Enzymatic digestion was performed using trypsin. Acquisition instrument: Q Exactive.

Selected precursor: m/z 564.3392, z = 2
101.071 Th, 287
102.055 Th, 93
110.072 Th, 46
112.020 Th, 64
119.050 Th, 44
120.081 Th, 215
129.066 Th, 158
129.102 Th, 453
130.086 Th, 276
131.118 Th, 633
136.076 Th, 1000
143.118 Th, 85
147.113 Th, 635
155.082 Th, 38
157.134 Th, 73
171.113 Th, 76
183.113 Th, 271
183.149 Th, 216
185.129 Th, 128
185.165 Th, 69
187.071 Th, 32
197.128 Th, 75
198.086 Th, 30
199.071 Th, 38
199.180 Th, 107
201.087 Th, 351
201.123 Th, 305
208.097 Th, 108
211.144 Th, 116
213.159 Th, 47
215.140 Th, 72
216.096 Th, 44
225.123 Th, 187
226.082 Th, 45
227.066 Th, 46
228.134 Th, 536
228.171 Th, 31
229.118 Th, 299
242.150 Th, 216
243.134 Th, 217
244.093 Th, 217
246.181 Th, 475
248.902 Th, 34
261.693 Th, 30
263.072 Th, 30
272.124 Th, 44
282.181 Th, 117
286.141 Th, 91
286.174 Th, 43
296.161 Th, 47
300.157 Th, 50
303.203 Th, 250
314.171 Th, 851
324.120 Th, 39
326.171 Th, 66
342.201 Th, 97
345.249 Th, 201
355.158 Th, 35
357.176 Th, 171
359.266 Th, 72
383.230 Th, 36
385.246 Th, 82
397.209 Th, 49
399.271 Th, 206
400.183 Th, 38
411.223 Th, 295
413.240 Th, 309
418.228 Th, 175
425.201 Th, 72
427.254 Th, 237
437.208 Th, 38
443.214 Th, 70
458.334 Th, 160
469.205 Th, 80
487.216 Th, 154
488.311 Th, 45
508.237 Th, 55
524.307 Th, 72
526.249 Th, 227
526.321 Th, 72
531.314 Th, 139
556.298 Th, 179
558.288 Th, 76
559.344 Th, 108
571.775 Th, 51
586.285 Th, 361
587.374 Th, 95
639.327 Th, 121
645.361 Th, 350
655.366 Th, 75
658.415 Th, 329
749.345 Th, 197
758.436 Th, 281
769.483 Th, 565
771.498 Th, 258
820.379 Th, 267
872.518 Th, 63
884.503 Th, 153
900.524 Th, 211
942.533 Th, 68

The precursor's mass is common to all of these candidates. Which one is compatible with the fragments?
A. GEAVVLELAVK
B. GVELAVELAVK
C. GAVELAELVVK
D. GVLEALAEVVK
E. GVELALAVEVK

Answer: C, GAVELAELVVK. Number of matched b and y ions: 6 for A, 5 for B, 10 for C, 4 for D and 4 for E.

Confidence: very high, 99%
Fragment assignments: a2 101.071 | Imm-E 102.055 | b2 129.066 | y1-H2O 129.102 | y1-NH3 130.086 | y1 147.113 | b3 228.134 | y2-H2O 228.171 | y2 246.181 | int ELA-H2O 296.161 | int AVE 300.157 | int ELA 314.171 | int VEL 342.201 | y3 345.249 | b4 357.176 | int AVEL 413.240 | int LAEL 427.254 | int ELAE 443.214 | y4 458.334 | y5 587.374 | y6 658.415 | y7 771.498
Likely co-fragmented peptide: KGEGDVYALINLDGVK [z=3] - y3 303.203 | y4 418.228 | b5 487.216 | y5 531.314 | b6 586.285 | b7 749.345 | y7 758.436 | b8 820.379